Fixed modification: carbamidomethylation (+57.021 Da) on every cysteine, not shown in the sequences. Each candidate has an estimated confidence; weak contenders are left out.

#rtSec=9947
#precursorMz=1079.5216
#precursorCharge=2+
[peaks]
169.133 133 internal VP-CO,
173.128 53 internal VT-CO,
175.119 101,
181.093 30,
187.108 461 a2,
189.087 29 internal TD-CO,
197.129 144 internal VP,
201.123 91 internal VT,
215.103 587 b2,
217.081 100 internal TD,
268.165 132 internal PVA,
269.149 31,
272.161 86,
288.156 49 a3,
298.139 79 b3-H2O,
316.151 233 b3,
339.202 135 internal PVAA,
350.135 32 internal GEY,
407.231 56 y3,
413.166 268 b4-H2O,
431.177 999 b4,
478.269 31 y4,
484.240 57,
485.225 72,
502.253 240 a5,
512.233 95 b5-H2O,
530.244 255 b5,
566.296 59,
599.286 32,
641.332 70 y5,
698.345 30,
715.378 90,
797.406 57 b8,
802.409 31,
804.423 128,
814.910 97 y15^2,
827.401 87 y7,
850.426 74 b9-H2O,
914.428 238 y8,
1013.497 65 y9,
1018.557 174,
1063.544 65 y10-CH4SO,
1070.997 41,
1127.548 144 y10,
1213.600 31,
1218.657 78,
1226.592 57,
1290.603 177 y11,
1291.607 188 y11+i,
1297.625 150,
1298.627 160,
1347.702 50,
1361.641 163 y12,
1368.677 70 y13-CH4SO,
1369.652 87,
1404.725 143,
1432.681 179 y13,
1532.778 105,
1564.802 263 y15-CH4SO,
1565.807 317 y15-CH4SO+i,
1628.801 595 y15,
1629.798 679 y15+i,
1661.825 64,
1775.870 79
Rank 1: DVTDVPVAAYNVSGEYAM[+15.9949]IK (confident)
Chemical formula: C95H148N22O33S; Precursor mass error: -0.6 ppm; Explained intensity: 80%; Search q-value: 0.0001; Observed mass: 2157.029 Da; Residues whose order the peaks leave open: D1-V2, P6-V7, G14-E15, M18-K20

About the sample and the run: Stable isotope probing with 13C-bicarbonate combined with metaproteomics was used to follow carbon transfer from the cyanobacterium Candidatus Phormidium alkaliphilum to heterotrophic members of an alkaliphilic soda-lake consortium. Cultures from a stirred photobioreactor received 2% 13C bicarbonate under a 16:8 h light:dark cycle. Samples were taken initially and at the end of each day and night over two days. Sample conditions: organism: cyanobacterial consortium (Candidatus Phormidium alkaliphilum with heterotrophic bacteria); material: cell pellet; treatment: 13C-bicarbonate (2% 13C); setting: stirred photobioreactor, 16:8 h light:dark. Proteolytic enzyme: trypsin. Fragment spectra were generated by HCD and measured on Q Exactive.